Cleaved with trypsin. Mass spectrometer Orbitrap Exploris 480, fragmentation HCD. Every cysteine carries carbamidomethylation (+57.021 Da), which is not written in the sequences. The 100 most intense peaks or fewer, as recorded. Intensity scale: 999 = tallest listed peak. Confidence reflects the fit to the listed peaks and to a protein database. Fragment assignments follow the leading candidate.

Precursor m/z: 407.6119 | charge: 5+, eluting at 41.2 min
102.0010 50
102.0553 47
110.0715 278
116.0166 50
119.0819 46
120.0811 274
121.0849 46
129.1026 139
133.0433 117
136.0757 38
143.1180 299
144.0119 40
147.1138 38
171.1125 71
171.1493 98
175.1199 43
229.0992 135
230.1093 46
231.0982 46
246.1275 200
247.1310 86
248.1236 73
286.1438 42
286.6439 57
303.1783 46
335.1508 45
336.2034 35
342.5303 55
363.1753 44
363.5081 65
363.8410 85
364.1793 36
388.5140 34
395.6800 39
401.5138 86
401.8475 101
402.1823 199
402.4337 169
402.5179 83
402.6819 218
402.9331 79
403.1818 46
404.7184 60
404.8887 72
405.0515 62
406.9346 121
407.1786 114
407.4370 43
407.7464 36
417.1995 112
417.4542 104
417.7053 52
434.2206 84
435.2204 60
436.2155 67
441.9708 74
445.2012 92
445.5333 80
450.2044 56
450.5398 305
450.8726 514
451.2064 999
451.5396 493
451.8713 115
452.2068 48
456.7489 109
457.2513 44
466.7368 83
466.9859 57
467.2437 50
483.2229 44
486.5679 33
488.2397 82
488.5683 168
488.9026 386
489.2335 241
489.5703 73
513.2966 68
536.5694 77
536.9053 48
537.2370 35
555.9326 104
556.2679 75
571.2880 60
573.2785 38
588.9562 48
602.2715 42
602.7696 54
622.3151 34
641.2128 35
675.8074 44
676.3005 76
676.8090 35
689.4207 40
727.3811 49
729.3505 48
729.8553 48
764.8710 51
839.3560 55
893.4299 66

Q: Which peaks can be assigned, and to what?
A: 102.0553 imm(E), 110.0715 imm(H), 129.1026 y(1)-H2O, 143.1180 a(2), 147.1138 y(1), 171.1125 b(2), 342.5303 y(10)+++, 456.7489 y(9)++, 457.2513 y(9)++ iso1, 486.5679 y(14)+++, 513.2966 y(10)++, 555.9326 y(16)+++, 556.2679 y(16)+++ iso1, 588.9562 y(17)+++, 727.3811 y(7), 729.3505 y(14)++, 729.8553 y(14)++ iso1, 764.8710 y(15)++

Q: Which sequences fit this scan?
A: AVVVHADSDDLGKGGHELSK
Posterior probability: 0.99

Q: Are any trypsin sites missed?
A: 1 skipped, after K13.

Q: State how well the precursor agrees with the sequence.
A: That is an error of +2.6 ppm, since the calculated m/z is 407.6108.

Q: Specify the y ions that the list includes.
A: y1, y7, y9, y10, y14, y15, y16 and y17.

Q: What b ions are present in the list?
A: b2.